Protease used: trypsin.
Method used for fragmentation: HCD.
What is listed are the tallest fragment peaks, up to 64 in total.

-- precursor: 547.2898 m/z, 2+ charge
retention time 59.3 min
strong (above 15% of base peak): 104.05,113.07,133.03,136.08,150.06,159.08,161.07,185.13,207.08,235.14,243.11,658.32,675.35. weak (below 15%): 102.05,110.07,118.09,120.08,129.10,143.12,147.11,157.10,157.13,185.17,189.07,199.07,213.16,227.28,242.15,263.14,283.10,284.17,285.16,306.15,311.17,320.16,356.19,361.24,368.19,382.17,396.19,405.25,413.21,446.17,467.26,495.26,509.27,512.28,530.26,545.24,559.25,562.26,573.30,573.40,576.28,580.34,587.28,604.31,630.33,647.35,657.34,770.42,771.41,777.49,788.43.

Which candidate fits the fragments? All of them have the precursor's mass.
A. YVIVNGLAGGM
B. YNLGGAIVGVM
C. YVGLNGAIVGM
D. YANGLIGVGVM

Option C. For the b and y ions, the match counts are 3 for A, 4 for B, 8 for C and 3 for D.

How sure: 0.99
Matched peaks: 150.06 = y1, 207.08 = y2, 235.14 = a2, 104.05 = imm(M), 136.08 = imm(Y), 185.13 = AI internal, 658.32 = b7-NH3, 243.11 = NGA internal, 675.35 = b7, 157.13 = AI-CO internal, 306.15 = y3, 320.16 = b3, 157.10 = VG internal, 657.34 = b7-H2O, 263.14 = b2, 356.19 = LNGA internal, 189.07 = y2-H2O, 242.15 = GAI internal, 185.17 = IV-CO internal, 285.16 = GLN internal, 647.35 = a7, 587.28 = b6-NH3, 604.31 = b6, 788.43 = b8, 771.41 = b8-NH3, 213.16 = IV internal, 530.26 = b5-NH3, 770.42 = b8-H2O, 129.10 = VG-CO internal